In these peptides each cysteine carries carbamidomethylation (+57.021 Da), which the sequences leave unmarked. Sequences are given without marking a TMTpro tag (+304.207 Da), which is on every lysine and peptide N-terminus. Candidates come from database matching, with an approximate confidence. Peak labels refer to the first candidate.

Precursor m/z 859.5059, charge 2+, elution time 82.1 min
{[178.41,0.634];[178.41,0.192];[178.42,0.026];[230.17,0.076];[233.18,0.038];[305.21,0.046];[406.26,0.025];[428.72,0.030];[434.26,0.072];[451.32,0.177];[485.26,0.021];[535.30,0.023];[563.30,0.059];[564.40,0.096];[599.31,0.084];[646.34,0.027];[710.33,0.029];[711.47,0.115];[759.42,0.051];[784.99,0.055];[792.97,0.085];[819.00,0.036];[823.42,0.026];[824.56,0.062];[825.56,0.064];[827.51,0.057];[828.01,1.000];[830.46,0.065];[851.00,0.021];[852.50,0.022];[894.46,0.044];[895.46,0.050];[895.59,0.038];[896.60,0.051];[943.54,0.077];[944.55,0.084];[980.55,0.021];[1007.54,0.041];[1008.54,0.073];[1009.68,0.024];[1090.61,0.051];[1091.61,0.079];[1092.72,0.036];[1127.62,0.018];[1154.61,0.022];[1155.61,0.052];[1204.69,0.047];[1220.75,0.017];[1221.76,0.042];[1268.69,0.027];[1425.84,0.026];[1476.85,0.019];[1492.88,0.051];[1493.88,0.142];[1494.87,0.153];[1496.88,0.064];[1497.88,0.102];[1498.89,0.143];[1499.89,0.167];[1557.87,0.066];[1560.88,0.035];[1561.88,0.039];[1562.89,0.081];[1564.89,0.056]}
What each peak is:
ion	m/z
tag ion	305.21
a1	406.26
b1	434.26
y1	451.32
a2	535.30
b2	563.30
y2	564.40
b3-CH4SO	646.34
b3	710.33
y3	711.47
b4-CH4SO	759.42
b4	823.42
y4	824.56
y4 iso1	825.56
parent-CH4SO²⁺	827.51
b5-CH4SO	830.46
b5	894.46
b5 iso1	895.46
y5	895.59
b6-CH4SO	943.54
b6-CH4SO iso1	944.55
b6	1007.54
b7-CH4SO	1090.61
b7	1154.61
y8-CH4SO	1220.75
Proposed peptide: EEM(ox)LALFLK
Estimated probability: 99%
PTMs: oxidation on M3
Chemical formula: C67[13C]14H134N12[15N]4O21S
Calculated mass: 1716.9981 Da
Share of listed intensity explained: 26%
Backbone bonds with an ion: 8 of 8
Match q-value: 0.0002
Protein match: GRB10-interacting GYF protein 2 (GIGYF2, Q6Y7W6)
Residues: 46-54
Taxon: Homo sapiens
Neutral mass: 1716.997 Da
Stretches of unproven order: none

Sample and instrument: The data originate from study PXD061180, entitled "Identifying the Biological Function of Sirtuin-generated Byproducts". The sample under study is from Homo sapiens. Conditions of this sample: strain: HCT116; material: cell lysate; extract: soluble fraction after 48-58 °C heat gradient; multiplexed treatments: water control, O-acetyl-ADP-ribose, ADP-ribose, nicotinamide, NAD, AMP (1 mM each). Digestion: trypsin. Acquired on Orbitrap Fusion Lumos with HCD.